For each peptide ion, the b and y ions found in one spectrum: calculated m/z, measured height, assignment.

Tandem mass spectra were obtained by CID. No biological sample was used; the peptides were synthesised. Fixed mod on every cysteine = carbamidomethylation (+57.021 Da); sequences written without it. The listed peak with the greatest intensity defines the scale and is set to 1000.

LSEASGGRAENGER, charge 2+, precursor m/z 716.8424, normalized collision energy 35
{201.1234, 4} (b2)
{304.1616, 13} (y2)
{330.1660, 19} (b3)
{361.1830, 70} (y3)
{379.6932, 6} (b8(2+))
{401.2031, 23} (b4)
{415.2118, 4} (b9(2+))
{416.2070, 21} (y7(2+))
{444.7177, 13} (y8(2+))
{473.2285, 62} (y9(2+))
{475.2259, 464} (y4)
{488.2351, 9} (b5)
{516.7445, 60} (y10(2+))
{536.7545, 4} (b11(2+))
{545.2566, 8} (b6)
{552.2631, 1000} (y11(2+))
{565.2653, 9} (b12(2+))
{602.2780, 8} (b7)
{604.2686, 87} (y5)
{616.7844, 81} (y12(2+))
{660.3004, 75} (y13(2+))
{675.3057, 268} (y6)
{758.3792, 132} (b8)
{829.4163, 61} (b9)
{831.4067, 4} (y7)
{888.4282, 8} (y8)
{945.4497, 14} (y9)
{958.4589, 497} (b10)
{1032.4817, 13} (y10)
{1072.5018, 80} (b11)
{1103.5188, 3} (y11)
{1129.5232, 53} (b12)
{1232.5614, 6} (y12)
{1258.5658, 485} (b13)
{1319.5935, 1} (y13)

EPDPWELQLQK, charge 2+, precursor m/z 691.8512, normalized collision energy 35
{227.1026, 4} (b2)
{275.1714, 138} (y2)
{315.2027, 2} (y5(2+))
{342.1296, 19} (b3)
{388.2554, 422} (y3)
{439.1823, 1} (b4)
{516.3140, 798} (y4)
{521.2900, 605} (y8(2+))
{625.2617, 10} (b5)
{627.3299, 16} (y10(2+))
{629.3981, 1000} (y5)
{754.3043, 28} (b6)
{758.4407, 648} (y6)
{867.3883, 12} (b7)
{944.5200, 50} (y7)
{995.4469, 16} (b8)
{1041.5728, 166} (y8)
{1108.5310, 25} (b9)
{1156.5997, 32} (y9)
{1236.5895, 34} (b10)

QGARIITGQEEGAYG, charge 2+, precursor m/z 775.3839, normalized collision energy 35
{239.1026, 42} (y2)
{257.1244, 2} (b3)
{310.1397, 9} (y3)
{367.1612, 22} (y4)
{399.2350, 7} (b8(2+))
{413.2256, 74} (b4)
{463.2643, 14} (b9(2+))
{496.2038, 40} (y5)
{526.3096, 192} (b5)
{592.3069, 93} (b11(2+))
{620.8177, 203} (b12(2+))
{625.2464, 99} (y6)
{639.3937, 318} (b6)
{647.3253, 441} (y12(2+))
{656.3362, 1000} (b13(2+))
{711.3546, 51} (y14(2+))
{737.8679, 928} (b14(2+))
{740.4413, 169} (b7)
{753.3050, 98} (y7)
{797.4628, 35} (b8)
{810.3264, 97} (y8)
{911.3741, 246} (y9)
{925.5214, 149} (b9)
{1024.4581, 32} (y10)
{1054.5640, 121} (b10)
{1137.5422, 9} (y11)
{1183.6066, 145} (b11)
{1240.6281, 26} (b12)
{1293.6433, 13} (y12)
{1311.6652, 117} (b13)

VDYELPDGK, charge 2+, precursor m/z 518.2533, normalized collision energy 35
{147.1128, 1} (y1)
{204.1343, 66} (y2)
{215.1026, 273} (b2)
{265.1526, 10} (y5(2+))
{319.1612, 22} (y3)
{329.6740, 1} (y6(2+))
{378.1660, 94} (b3)
{411.2056, 359} (y7(2+))
{416.2140, 624} (y4)
{468.7191, 10} (y8(2+))
{507.2086, 156} (b4)
{529.2980, 420} (y5)
{620.2926, 331} (b5)
{658.3406, 325} (y6)
{717.3454, 14} (b6)
{821.4039, 1000} (y7)
{832.3723, 60} (b7)
{889.3938, 7} (b8)
{936.4309, 147} (y8)

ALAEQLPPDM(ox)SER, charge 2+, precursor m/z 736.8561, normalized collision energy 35
{256.1656, 4} (b3)
{304.1616, 2} (y2)
{385.2082, 20} (b4)
{391.1936, 11} (y3)
{424.1844, 20} (y7(2+))
{480.7264, 48} (y8(2+))
{513.2667, 65} (b5)
{538.2290, 22} (y4)
{544.7557, 1} (y9(2+))
{609.2770, 100} (y10(2+))
{626.3508, 553} (b6)
{644.7955, 27} (y11(2+))
{653.2559, 8} (y5)
{701.3376, 11} (y12(2+))
{723.4036, 22} (b7)
{750.3087, 29} (y6)
{820.4564, 4} (b8)
{847.3615, 1000} (y7)
{935.4833, 7} (b9)
{960.4455, 72} (y8)
{1082.5187, 10} (b10)
{1088.5040, 24} (y9)
{1169.5507, 3} (b11)
{1217.5466, 4} (y10)
{1288.5837, 3} (y11)
{1298.5933, 9} (b12)
{1401.6678, 1} (y12)

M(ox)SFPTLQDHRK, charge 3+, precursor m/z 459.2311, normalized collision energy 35
{147.1128, 105} (y1)
{220.6400, 133} (y3(2+))
{235.0747, 201} (b2)
{278.1535, 18} (y4(2+))
{303.2139, 57} (y2)
{342.1828, 74} (y5(2+))
{382.1431, 215} (b3)
{398.7249, 104} (y6(2+))
{440.2728, 249} (y3)
{449.2487, 91} (y7(2+))
{479.1959, 13} (b4)
{497.7751, 851} (y8(2+))
{537.2397, 5} (b9(2+))
{555.2997, 77} (y4)
{571.3093, 1000} (y9(2+))
{580.2436, 68} (b5)
{614.8253, 542} (y10(2+))
{615.2902, 542} (b10(2+))
{683.3583, 31} (y5)
{693.3276, 17} (b6)
{821.3862, 81} (b7)
{897.4901, 1} (y7)
{936.4131, 13} (b8)
{1073.4720, 5} (b9)

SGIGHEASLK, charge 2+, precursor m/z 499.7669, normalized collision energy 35
{145.0608, 4} (b2)
{147.1128, 43} (y1)
{226.6162, 1} (b5(2+))
{258.1448, 63} (b3)
{260.1969, 53} (y2)
{274.1579, 1} (y5(2+))
{291.1375, 1} (b6(2+))
{315.1663, 48} (b4)
{326.6561, 1} (b7(2+))
{342.6874, 166} (y6(2+))
{347.2289, 109} (y3)
{371.1981, 560} (y7(2+))
{418.2660, 218} (y4)
{426.7141, 7} (b9(2+))
{427.7402, 531} (y8(2+))
{452.2252, 121} (b5)
{456.2509, 210} (y9(2+))
{547.3086, 314} (y5)
{581.2678, 146} (b6)
{652.3049, 115} (b7)
{684.3675, 356} (y6)
{739.3369, 100} (b8)
{741.3890, 1000} (y7)
{852.4210, 233} (b9)
{854.4730, 50} (y8)
{911.4945, 6} (y9)

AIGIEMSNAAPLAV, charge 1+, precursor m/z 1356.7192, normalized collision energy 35
{399.2602, 7} (y4)
{470.2973, 6} (y5)
{484.2766, 11} (b5)
{541.3344, 6} (y6)
{615.3171, 25} (b6)
{655.3774, 14} (y7)
{742.4094, 13} (y8)
{816.3920, 43} (b8)
{873.4499, 28} (y9)
{887.4291, 179} (b9)
{958.4662, 1000} (b10)
{1002.4924, 24} (y10)
{1055.5190, 51} (b11)
{1115.5765, 4} (y11)
{1168.6030, 218} (b12)
{1172.5980, 7} (y12)
{1239.6401, 551} (b13)
{1285.6820, 7} (y13)